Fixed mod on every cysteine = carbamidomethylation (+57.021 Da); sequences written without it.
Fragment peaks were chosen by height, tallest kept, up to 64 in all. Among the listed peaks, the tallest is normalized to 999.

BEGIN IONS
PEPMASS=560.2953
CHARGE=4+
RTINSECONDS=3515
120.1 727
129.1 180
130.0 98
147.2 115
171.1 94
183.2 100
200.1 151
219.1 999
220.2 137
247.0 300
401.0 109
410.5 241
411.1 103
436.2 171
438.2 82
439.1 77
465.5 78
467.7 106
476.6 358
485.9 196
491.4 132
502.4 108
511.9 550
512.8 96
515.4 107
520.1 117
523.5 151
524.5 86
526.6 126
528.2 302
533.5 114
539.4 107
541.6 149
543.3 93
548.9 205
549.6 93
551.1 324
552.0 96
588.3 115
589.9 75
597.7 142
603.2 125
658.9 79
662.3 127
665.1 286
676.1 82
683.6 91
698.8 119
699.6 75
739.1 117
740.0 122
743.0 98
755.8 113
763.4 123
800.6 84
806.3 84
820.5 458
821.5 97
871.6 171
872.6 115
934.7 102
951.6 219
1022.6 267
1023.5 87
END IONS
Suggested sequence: FVTATKVDALAVAMGTSHGAYK
Certainty: 99%
Modified residues: none; Calculated monoisotopic mass: 2237.1514 Da; Mass error: +0.3 ppm; Intensity explained: 43%; Cleavages seen: 8 of 21; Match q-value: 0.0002; Source protein: Fructose-1,6-bisphosphate aldolase (fba, A0A1S1NYK5); Protein positions: 181-202; Order not shown by the fragments: F1-A9, L10-V12, S17-H18, G19-Y21
Interpreted peaks:
120.1 Imm-F
129.1 y1-18
147.2 y1
219.1 a2
436.2 y13^3
438.2 y4
476.6 y9^2
502.4 b5-18
511.9 y10^2
658.9 y20-18^3
662.3 y6
763.4 y7
820.5 y8
821.5 y8 iso1
951.6 y9
1022.6 y10
1023.5 y10 iso1

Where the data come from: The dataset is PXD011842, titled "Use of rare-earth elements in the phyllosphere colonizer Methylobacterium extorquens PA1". The sample was obtained from Methylorubrum extorquens PA1. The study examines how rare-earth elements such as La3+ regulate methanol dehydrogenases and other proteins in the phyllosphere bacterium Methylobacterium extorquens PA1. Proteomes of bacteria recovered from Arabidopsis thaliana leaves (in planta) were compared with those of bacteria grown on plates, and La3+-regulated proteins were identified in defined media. The sample: strain: PA1; material: bacterial cells; setting: in planta (Arabidopsis thaliana phyllosphere). Enzyme: trypsin. Instrument: Orbitrap Fusion, HCD. Fragment m/z values are accurate only to about 0.5.